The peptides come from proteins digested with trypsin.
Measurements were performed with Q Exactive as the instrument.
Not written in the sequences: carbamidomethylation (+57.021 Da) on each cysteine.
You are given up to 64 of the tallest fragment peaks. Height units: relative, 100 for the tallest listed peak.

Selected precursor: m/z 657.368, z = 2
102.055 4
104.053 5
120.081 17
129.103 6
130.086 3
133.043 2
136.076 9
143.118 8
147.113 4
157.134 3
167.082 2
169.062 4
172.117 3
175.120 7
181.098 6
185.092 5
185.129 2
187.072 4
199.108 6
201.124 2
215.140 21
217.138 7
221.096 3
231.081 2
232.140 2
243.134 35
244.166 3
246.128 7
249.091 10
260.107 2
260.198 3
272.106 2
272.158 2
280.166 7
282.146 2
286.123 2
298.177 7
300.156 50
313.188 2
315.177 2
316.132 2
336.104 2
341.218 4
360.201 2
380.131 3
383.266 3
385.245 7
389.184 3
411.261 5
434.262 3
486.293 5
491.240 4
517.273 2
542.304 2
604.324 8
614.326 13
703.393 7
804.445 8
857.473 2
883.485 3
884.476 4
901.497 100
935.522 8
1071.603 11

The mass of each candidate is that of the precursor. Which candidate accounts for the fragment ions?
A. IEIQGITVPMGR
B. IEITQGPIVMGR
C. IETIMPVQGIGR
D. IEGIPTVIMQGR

D = IEGIPTVIMQGR. Ion types: b and y; matched: 4 for A, 5 for B, 5 for C and 11 for D.

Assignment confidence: confident
Matched peaks:
ion	m/z
y8	901.497
b3	300.156
b2	243.134
a2	215.140
y10	1071.603
y7	804.445
y5	604.324
internal PTV	298.177
y6	703.393
internal PTV-H2O	280.166
y1	175.120
internal PT	199.108
internal PT-H2O	181.098
Imm-M	104.053
internal IPTV	411.261
Imm-E	102.055
y4	491.240
y8-NH3	884.476
internal EG	187.072
internal EG-H2O	169.062
y8-H2O	883.485
b3-H2O	282.146
internal MQ	260.107
internal PTVIM	542.304
a3	272.158
y2	232.140
y3	360.201
internal TV	201.124